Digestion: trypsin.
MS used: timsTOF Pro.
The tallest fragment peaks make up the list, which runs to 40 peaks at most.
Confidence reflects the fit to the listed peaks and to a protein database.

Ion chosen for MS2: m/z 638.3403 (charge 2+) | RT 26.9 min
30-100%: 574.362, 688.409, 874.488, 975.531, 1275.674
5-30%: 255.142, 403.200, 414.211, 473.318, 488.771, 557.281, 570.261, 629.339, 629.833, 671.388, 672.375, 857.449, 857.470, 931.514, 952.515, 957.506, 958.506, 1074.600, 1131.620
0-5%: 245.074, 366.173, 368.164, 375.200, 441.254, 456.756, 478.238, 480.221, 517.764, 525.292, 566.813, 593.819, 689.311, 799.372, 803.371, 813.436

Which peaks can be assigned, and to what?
[(473.32, "y4"), (574.36, "y5 +T"), (688.41, "y6 +N"), (874.49, "y7 +W"), (975.53, "y8 +T"), (1074.60, "y9 +V"), (1131.62, "y10 +G"), (803.37, "b8"), (671.39, "y6-NH3"), (857.47, "y7-NH3"), (958.51, "y8-NH3"), (570.26, "b6-H2O"), (629.34, "parent-H2O²⁺"), (629.83, "parent-NH3²⁺"), (1275.67, "parent")]

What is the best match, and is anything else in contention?
GSGVTWNTLKGR
Reliability: 99%